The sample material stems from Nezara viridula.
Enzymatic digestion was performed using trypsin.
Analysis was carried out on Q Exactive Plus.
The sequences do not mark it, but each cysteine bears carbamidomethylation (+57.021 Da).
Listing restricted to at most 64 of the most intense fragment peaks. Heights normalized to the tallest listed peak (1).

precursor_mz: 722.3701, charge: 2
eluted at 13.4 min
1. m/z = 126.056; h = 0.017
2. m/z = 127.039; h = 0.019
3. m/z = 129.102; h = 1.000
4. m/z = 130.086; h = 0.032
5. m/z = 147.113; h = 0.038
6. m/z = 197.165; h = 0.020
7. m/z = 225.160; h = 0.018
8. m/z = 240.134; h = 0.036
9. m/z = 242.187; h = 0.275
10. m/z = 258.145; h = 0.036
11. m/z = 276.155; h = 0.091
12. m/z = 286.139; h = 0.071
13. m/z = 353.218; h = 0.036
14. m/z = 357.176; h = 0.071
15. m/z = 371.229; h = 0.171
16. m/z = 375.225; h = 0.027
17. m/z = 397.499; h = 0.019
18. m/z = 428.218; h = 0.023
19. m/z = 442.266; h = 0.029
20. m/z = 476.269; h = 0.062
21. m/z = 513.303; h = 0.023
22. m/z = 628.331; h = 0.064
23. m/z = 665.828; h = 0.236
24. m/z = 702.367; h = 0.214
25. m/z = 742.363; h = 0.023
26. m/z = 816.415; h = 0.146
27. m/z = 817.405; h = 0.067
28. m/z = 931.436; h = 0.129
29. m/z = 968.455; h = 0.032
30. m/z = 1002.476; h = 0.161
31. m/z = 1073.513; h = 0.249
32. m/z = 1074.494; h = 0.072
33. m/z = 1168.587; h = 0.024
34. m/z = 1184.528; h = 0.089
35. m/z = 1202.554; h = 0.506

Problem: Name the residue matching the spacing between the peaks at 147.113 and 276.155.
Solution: The distance between the peaks is 129.042, which fits the residue mass of glutamate (E), 129.043.

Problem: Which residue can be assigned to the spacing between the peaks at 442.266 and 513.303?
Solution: The step is 71.037; alanine (A) has residue mass 71.037 and matches it.

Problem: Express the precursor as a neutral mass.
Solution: 1442.726 Da, i.e. (m/z − 1.00728) × 2.

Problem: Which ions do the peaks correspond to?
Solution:
y1 +K: 147.113
y2 +E: 276.155
y3 +V: 375.225
y4 +T: 476.269
y6 +PE: 702.367
y7 +N: 816.415
y8 +D: 931.436
y9 +A: 1002.476
y10 +A: 1073.513
y11 +E: 1202.554
y12++ +K: 665.828
b2 +LK: 242.187
b3 +E: 371.229
b4 +A: 442.266
b5 +A: 513.303
b6 +D: 628.331
b11: 1168.587
y1-H2O: 129.102
y1-NH3: 130.086
y2-H2O: 258.145
b2-NH3: 225.160
b3-H2O: 353.218

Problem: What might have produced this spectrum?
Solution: {"LKEAADNPETVEK": 0.99}

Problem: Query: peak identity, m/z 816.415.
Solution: You are looking at y7 at m/z 816.415, which corresponds to the last 7 residues (NPETVEK), charge 1+.

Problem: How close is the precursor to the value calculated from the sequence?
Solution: Calculation gives m/z 722.3699, hence an error of +0.2 ppm.